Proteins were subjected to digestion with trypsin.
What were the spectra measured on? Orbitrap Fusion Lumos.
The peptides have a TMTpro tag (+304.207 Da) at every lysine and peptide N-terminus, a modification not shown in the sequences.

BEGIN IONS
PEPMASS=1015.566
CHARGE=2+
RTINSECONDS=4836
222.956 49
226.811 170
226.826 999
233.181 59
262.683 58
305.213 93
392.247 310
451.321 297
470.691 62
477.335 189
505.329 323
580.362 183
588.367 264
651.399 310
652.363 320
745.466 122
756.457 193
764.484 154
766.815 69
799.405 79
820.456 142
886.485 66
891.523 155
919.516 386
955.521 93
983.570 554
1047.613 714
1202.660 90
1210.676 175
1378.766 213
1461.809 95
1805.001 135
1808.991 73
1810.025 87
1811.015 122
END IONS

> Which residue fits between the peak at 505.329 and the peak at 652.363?
Measured gap 147.034 versus residue mass 147.035: a match to methionine (M) with oxidation.

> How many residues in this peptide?
12 residues.

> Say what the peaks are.
y1 +K = 451.321, y2 +E = 580.362, y3 +A = 651.399, y4 +L = 764.484, y6 +PW = 1047.613, y7 +Y = 1210.676, y9 +PA = 1378.766, b1 +S = 392.247, b2 +I = 505.329, b3 +M(ox) = 652.363, b5 +PA = 820.456, y10-CH4SO = 1461.809, b3-CH4SO = 588.367, b5-CH4SO = 756.457, b6-CH4SO = 919.516, a2 = 477.335, prec-CH4SO²⁺ = 983.570, intact tag = 305.213

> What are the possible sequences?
{"SIM(ox)PAYPWLAEK": "secure, 99%"}

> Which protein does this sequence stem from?
cytochrome-c oxidase (fixN, Q6MK05), residues 620 to 631.

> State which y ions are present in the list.
y1, y2, y3, y4, y6, y7 and y9.